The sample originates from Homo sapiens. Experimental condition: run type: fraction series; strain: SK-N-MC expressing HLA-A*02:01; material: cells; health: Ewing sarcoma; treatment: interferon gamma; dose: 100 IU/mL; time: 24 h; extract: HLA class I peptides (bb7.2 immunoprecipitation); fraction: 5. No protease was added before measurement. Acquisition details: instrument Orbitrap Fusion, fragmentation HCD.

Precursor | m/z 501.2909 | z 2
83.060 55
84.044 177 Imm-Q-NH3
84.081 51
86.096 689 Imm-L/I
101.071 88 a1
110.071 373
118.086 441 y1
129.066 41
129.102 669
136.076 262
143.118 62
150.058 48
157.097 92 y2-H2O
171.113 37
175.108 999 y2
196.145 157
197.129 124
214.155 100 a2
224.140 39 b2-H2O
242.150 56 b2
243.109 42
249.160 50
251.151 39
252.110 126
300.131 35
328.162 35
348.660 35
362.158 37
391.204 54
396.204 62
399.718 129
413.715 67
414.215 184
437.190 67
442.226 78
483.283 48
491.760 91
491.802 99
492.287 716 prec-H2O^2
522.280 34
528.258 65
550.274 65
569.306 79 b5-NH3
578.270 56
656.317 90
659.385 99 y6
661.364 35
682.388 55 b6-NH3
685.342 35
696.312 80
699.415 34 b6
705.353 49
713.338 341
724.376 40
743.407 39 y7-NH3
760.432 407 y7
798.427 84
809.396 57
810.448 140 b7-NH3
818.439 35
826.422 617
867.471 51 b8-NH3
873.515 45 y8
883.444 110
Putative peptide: QLTSRLQGV [high, 99%]
Mods: none; Molecular formula: C42H76N14O14; Theoretical neutral mass: 1000.5665 Da; Precursor mass error: +0.7 ppm; Matched intensity: 47%; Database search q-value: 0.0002
Apparently also in the isolation window: YLHNQGIGV/2 at m/z 500.76, with b3 414.215, b4 528.258, b5 656.317, b6 713.338, y7 724.376, b7 826.422, b8 883.444